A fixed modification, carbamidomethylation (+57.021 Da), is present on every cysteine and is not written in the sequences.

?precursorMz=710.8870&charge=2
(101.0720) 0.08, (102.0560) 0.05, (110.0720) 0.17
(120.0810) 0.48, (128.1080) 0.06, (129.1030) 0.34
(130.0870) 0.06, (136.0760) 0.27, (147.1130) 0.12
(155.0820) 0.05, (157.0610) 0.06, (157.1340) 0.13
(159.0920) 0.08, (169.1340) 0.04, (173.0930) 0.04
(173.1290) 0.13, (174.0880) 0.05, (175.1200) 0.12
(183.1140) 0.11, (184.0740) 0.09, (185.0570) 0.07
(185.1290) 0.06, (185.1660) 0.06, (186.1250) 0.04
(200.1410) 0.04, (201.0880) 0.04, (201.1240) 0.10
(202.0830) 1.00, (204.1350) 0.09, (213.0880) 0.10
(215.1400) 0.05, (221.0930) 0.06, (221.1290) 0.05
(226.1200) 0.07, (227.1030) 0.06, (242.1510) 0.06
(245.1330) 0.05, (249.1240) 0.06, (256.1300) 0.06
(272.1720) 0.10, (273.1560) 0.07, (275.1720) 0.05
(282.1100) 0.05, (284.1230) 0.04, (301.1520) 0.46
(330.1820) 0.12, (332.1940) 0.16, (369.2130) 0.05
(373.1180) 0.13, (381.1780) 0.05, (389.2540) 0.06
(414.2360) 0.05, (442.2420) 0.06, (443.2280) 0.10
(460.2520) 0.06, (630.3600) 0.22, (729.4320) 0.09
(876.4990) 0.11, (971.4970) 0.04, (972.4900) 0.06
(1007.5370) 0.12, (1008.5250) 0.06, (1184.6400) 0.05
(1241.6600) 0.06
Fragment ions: 147.11 is y_1 +K | 204.14 is y_2 +G | 275.17 is y_3 +A | 332.19 is y_4 +G | 460.25 is y_5 +Q | 630.36 is y_7 +GL | 729.43 is y_8 +V | 876.50 is y_9 +F | 1007.54 is y_10 +M | 202.08 is b_2 +SN | 301.15 is b_3 +V | 414.24 is b_4 +I | 129.10 is y_1-18 | 130.09 is y_1-17 | 186.13 is y_2-18 | 443.23 is y_5-17 | 184.07 is b_2-18 | 185.06 is b_2-17 | 284.12 is b_3-17 | 174.09 is a_2 | 273.16 is a_3 | 242.15 is int LQ | 245.13 is int IM | 101.07 is imm Q | 120.08 is imm F
Possible sequences:
  SNVIMFVGLQGAGK: 0.99
Formula: C63H105N17O18S
Precursor error: +3.5 ppm
Bond coverage: 11 of 13
Source protein: Signal recognition particle 54 kDa protein (NCU09696, Q1K6J6)
Protein positions: 101-114
Stretches of unproven order: S1-N2, G8-L9

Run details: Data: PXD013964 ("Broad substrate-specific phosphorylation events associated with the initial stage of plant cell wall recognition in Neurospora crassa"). The sample analysed here came from Neurospora crassa. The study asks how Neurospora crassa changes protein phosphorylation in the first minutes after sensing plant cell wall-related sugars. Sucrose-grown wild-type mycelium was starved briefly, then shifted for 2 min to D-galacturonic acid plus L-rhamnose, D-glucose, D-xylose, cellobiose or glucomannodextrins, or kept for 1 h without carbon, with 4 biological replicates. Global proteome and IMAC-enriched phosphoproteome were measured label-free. The sample: strain: FGSC 2489; genotype: wild type; medium: Vogel's salts, pre-grown on 2% sucrose; treatment: D-xylose; dose: 2 mM; time: 2 minute. The peptides come from proteins digested with trypsin. The spectra were recorded on Q Exactive.